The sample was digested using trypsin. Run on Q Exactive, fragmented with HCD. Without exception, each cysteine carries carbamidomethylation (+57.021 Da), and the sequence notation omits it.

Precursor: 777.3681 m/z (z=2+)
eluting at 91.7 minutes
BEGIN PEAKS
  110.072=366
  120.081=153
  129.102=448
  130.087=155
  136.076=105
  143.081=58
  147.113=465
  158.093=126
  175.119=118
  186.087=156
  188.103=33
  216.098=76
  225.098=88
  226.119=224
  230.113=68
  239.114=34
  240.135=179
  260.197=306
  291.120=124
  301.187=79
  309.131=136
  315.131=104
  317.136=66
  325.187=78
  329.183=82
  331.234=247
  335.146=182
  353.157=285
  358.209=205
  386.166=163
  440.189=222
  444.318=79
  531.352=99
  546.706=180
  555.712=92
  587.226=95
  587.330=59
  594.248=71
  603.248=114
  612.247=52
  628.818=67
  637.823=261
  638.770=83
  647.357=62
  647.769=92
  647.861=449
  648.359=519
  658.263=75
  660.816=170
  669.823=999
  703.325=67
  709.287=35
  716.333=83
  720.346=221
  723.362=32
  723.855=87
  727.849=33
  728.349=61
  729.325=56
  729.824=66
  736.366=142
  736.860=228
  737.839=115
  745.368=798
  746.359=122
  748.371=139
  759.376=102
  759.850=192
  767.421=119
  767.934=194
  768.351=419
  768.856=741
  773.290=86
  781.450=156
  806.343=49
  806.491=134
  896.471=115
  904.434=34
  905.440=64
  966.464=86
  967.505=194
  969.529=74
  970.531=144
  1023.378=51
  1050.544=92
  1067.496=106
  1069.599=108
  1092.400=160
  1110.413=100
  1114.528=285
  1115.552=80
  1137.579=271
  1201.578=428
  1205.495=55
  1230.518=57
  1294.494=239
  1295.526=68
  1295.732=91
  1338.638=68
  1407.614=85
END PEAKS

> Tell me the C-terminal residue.
K (lysine).

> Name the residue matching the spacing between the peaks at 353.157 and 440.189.
The distance between the peaks is 87.032, which fits the residue mass of serine (S), 87.032.

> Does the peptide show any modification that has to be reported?
Yes, as follows: oxidation on M5.

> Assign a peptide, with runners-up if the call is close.
1. NTHSM(ox)ADSYSLAIK (0.99)

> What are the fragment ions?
{"H immonium": 110.07, "y1-H2O": 129.10, "y1-NH3": 130.09, "Y immonium": 136.08, "y1": 147.11, "a2": 188.10, "b2": 216.10, "internal HS": 225.10, "internal TH": 239.11, "y2": 260.20, "y3": 331.23, "b3-H2O": 335.15, "b3": 353.16, "b4": 440.19, "y4": 444.32, "y5": 531.35, "b10-H2O^2": 546.71, "b10^2": 555.71, "b5": 587.23, "b11-H2O^2": 603.25, "y12-CH4SO^2": 637.82, "b12-H2O^2": 638.77, "b12^2": 647.77, "b6": 658.26, "y12-H2O^2": 660.82, "y12^2": 669.82, "b7-CH4SO": 709.29, "y13^2": 720.35, "prec-CH4SO^2": 745.37, "prec-NH3^2": 768.86, "b7": 773.29, "y7": 781.45, "y8": 896.47, "y9": 967.51, "b9": 1023.38, "y10-CH4SO": 1050.54, "b10-H2O": 1092.40, "b10": 1110.41, "y11-CH4SO": 1137.58, "y11": 1201.58, "b11-H2O": 1205.50, "y12": 1338.64, "b13": 1407.61}

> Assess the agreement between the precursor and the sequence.
The theoretical value, m/z 777.3669, yields a relative error of +1.6 ppm.

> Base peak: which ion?
Ion: y12^2. m/z: 669.823. Corresponds to the last 12 residues (HSMADSYSLAIK), charge 2+.

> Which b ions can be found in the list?
b2, b3, b4, b5, b6, b7, b9, b10, b12 and b13.

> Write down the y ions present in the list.
y1, y2, y3, y4, y5, y7, y8, y9, y11, y12 and y13.